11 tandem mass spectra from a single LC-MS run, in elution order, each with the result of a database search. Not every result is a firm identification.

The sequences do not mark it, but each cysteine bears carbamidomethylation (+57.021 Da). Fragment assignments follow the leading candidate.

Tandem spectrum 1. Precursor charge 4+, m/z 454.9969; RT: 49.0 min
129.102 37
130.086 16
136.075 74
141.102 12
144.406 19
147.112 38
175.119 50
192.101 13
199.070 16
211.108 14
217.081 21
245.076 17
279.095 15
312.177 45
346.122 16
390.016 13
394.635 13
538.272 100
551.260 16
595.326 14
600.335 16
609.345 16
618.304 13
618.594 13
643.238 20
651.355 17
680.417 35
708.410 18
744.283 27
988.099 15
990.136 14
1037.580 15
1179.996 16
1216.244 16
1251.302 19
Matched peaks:
175.119 y1
211.108 b2-17
312.177 y2
346.122 int TDE
538.272 y4
609.345 b5
651.355 y5
680.417 a6
708.410 b6
1037.580 b9
Assignment: LNRPQVITDELPEHR (prob. 99%)
Molecular formula: C78H129N25O25
Protein match: Adipocyte plasma membrane-associated protein (APMAP, A0A671Y6K2)
Neutral mass: 1815.958 Da

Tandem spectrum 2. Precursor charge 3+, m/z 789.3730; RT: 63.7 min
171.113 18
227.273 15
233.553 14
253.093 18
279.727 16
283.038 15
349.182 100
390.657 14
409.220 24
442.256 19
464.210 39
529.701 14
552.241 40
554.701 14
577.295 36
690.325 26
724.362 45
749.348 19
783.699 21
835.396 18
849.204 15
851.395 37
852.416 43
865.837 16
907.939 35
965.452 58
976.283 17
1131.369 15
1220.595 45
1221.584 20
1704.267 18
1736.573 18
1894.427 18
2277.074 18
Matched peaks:
171.113 b2
253.093 int HD
349.182 y3
464.210 y4
552.241 b5
577.295 y5
724.362 y6
783.699 prec-17^3+
835.396 y7-17
851.395 y14^2+
852.416 y7
907.939 y15^2+
965.452 y16^2+
Assignment: LGEHDIYRNEGTEQFIDSSR (prob. 90%)
Molecular formula: C100H152N30O37
Neutral mass: 2365.097 Da

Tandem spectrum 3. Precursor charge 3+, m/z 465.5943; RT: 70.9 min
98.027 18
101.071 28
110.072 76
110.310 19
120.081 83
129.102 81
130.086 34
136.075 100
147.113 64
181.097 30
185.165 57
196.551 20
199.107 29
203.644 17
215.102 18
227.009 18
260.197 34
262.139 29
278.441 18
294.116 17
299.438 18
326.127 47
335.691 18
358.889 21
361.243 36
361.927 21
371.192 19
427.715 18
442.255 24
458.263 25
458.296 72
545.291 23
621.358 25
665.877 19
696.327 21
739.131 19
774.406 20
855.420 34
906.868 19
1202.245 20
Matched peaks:
101.071 Imm-Q
120.081 Imm-F
129.102 y1-18
130.086 y1-17
136.075 Imm-Y
147.113 y1
260.197 y2
361.243 y3
371.192 int VDVG
458.296 y4
621.358 y5
774.406 b7
Assignment: FKVDVGQYPTIK (prob. 90%)
Molecular formula: C66H103N15O18
Protein match: Maleylacetoacetate isomerase (GSTZ1, A0A671U9Y0)
Neutral mass: 1393.761 Da

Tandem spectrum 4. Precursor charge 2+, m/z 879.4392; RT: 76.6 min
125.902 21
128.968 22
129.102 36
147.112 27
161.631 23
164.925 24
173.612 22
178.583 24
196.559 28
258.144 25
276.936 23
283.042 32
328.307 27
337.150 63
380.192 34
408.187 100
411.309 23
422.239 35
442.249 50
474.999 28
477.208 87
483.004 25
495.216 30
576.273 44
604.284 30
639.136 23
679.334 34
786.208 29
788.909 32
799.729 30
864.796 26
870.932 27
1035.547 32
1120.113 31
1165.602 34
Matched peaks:
129.102 y1-18
147.112 y1
258.144 y2-17
337.150 b4
380.192 a5
408.187 b5
422.239 y3
477.208 b6-18
495.216 b6
576.273 b7-18
679.334 y6
1035.547 y9
Assignment: (-17.03)-QAGPASVELKDDAAFQK (prob. 90%)
Molecular formula: C77H120N20O27
Protein match: Protein disulfide-isomerase (PDIA3, A0A671XUZ4)
Neutral mass: 1756.864 Da

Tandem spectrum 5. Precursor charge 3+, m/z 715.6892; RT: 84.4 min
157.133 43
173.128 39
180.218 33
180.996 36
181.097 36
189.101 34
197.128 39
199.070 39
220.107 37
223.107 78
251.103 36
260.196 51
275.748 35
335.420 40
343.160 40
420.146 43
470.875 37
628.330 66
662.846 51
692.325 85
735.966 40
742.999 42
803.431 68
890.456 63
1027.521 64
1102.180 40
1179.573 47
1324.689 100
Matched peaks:
223.107 a2
251.103 b2
260.196 y2
343.160 int DIN
662.846 y12^2+
803.431 y7
890.456 y8
1027.521 y9
1324.689 y12
Assignment: YSEDINVPTVHSPSEVMIK (prob. 90%)
Molecular formula: C94H149N23O32S
Protein match: NAD(P)H oxidoreductase RTN4IP1, mitochondrial (LOC115573975, A0A671WCM4)
Neutral mass: 2144.046 Da

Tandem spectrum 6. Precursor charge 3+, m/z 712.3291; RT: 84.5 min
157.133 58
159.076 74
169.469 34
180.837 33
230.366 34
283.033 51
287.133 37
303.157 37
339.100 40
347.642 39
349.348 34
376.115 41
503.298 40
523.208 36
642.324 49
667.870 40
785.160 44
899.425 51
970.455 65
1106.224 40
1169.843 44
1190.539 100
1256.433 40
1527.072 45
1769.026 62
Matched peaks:
159.076 b2
287.133 b3
376.115 int EDM
642.324 y5
899.425 y7
970.455 y8
1190.539 y10
Assignment: SAQAIEDMVGYAQETQHEK (prob. 90%)
Molecular formula: C89H139N25O34S
Protein match: 26S proteasome non-ATPase regulatory subunit 1 (PSMD1, A0A671Z475)
Neutral mass: 2133.965 Da

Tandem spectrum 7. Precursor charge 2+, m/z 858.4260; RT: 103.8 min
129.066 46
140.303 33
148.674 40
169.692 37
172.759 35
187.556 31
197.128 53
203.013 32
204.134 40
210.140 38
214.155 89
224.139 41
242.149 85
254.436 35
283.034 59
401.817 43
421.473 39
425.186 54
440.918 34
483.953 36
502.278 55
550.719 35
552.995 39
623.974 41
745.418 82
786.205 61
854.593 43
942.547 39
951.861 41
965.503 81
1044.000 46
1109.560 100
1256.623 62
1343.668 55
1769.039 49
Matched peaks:
204.134 y2
214.155 a2
224.139 b2-18
242.149 b2
745.418 y8
965.503 y10
1109.560 y12
1256.623 y13
1343.668 y14
Assignment: QIMSFGSGYGGNSLLGK (prob. 90%)
Molecular formula: C75H118N20O24S
Protein match: phosphoenolpyruvate carboxykinase (GTP) (LOC115570473, A0A671VR66)
Neutral mass: 1714.837 Da

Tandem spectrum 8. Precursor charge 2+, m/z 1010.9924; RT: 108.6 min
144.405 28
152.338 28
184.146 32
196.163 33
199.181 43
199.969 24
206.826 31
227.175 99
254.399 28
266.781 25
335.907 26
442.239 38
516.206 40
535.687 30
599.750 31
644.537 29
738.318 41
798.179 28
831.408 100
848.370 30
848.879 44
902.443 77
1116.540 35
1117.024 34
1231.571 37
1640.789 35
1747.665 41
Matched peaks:
199.181 a2
227.175 b2
831.408 y7
848.370 y15^2+
848.879 y15^2+ 13C
902.443 y8
1116.540 y10
1231.571 y11
Assignment: ILVPGM(+15.99)YDDVAPLTDEEK (prob. 90%)
Molecular formula: C89H141N19O32S
Protein match: Cytosolic non-specific dipeptidase (CNDP2, A0A671W6L7)
Neutral mass: 2019.970 Da

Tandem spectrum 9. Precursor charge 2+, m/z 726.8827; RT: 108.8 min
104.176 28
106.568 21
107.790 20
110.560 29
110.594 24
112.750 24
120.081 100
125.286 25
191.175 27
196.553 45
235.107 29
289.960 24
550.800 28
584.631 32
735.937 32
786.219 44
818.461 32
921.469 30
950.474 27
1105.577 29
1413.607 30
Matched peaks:
120.081 Imm-F
235.107 b2
818.461 y8
1105.577 y11
Assignment: FSISAEAALDSTLK (prob. 60%)
Neutral mass: 1451.751 Da

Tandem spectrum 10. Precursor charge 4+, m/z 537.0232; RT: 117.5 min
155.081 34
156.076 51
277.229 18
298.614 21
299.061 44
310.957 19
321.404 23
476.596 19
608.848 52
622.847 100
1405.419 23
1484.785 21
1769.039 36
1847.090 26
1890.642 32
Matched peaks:
156.076 y1
622.847 b10^2+
Assignment: QRVELFARPFPMPGFTDH (prob. 60%)
Neutral mass: 2144.064 Da

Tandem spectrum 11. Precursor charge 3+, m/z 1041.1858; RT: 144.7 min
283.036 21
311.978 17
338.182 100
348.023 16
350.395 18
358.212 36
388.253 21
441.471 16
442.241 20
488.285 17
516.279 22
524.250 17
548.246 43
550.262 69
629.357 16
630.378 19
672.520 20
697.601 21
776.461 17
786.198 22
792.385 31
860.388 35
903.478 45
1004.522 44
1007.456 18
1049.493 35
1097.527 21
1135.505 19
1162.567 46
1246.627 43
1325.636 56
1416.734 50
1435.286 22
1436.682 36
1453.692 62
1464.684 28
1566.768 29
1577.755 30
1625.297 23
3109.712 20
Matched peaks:
388.253 y4
548.246 b4
630.378 y6
860.388 b7
903.478 y9
1004.522 y10
1007.456 b8
1135.505 b9
1246.627 y12
1416.734 y14
1436.682 a12
1464.684 b12
1577.755 b13
Assignment: ERFDPSQFQESIIQGLNQTGTDLEAVAK (prob. 90%)
Molecular formula: C135H213N37O48
Protein match: Basic leucine zipper and W2 domains 1 (BZW1, A0A671U7M2)
Neutral mass: 3120.536 Da

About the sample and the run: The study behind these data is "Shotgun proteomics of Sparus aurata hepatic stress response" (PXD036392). Species of origin: Sparus aurata. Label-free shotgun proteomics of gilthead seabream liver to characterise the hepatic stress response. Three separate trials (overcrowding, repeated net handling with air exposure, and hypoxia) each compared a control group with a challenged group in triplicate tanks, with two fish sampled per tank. The digesting enzyme was trypsin. Measured on Q Exactive.